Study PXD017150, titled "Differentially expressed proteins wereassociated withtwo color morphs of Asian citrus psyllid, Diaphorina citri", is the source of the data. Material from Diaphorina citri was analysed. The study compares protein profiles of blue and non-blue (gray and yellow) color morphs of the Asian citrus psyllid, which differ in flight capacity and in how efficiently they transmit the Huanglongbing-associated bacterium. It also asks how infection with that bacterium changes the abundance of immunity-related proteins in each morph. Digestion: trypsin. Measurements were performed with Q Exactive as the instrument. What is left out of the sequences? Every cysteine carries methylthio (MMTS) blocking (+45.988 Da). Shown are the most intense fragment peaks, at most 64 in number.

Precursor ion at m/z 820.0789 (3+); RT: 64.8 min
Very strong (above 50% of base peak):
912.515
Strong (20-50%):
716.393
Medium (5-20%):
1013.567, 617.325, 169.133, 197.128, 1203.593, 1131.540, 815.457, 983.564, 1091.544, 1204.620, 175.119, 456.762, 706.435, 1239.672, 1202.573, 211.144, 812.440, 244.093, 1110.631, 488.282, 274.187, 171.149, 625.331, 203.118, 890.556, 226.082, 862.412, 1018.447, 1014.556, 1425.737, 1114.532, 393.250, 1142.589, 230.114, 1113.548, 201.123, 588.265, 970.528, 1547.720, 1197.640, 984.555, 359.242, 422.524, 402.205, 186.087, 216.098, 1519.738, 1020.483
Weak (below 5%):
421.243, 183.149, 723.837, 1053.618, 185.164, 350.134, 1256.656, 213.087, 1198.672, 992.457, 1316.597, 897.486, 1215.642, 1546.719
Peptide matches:
* KYGLYYDDLANETPVVEEALR: 0.99
PTMs: none | Theoretical neutral mass: 2457.2064 Da | Explained intensity: 54% | Bonds covered: 13 of 20 | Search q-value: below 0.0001 | Protein match: Cytochrome b-c1 complex subunit 7 (LOC103521458, A0A1S3DMZ0) | Position in protein: 22-42 | Organism: Diaphorina citri | Order not shown by the fragments: K1-Y5, Y6-D8, A19-L20
Peak assignments:
* 175.119 = y1
* 359.242 = y3
* 488.282 = y4
* 617.325 = y5
* 716.393 = y6
* 815.457 = y7
* 912.515 = y8
* 456.762 = y8^2
* 1013.567 = y9
* 1142.589 = y10
* 1256.656 = y11
* 625.331 = b5
* 1018.447 = b8
* 1131.540 = b9
* 1202.573 = b10
* 1316.597 = b11
* 1546.719 = b13
* 169.133 = int(PV-CO)
* 186.087 = int(AN)
* 197.128 = int(PV)
* 216.098 = int(NE-CO)
* 226.082 = int(NE-H2O)
* 244.093 = int(NE)
* 1547.720 = b13 M+1